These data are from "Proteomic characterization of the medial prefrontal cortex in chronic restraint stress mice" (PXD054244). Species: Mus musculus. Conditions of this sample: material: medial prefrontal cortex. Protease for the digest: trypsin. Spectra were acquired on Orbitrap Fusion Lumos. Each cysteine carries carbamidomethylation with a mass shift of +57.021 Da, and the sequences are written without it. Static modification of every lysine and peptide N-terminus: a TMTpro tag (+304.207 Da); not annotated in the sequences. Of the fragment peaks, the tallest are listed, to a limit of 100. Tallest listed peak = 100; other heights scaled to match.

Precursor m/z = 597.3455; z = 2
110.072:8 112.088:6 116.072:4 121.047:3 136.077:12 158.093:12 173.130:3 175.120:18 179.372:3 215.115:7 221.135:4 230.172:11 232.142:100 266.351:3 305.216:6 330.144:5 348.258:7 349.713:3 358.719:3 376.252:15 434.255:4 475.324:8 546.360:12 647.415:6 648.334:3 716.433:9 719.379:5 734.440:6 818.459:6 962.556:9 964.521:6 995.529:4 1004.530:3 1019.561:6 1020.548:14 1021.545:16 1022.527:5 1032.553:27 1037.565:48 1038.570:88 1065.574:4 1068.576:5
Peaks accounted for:
175.120: y1
232.142: y2
648.334: y6
719.379: y7
376.252: b1
475.324: b2
546.360: b3
647.415: b4
734.440: b5
962.556: b7
158.093: y1-NH3
215.115: y2-NH3
330.144: y3-NH3
716.433: b5-H2O
348.258: a1
112.088: imm R-NH3
305.216: cleaved tag
Potential peptides:
- AVATSLDGR (prob. 99%)
PTMs: only the fixed ones
Molecular formula: C44[13C]7H89N13[15N]2O17
Theoretical neutral mass: 1192.6736 Da
Explained intensity: 44%
Protein: Serine/threonine-protein kinase WNK2 (Wnk2, Q3UH66)
Location: 185-193
Measured neutral mass: 1192.676 Da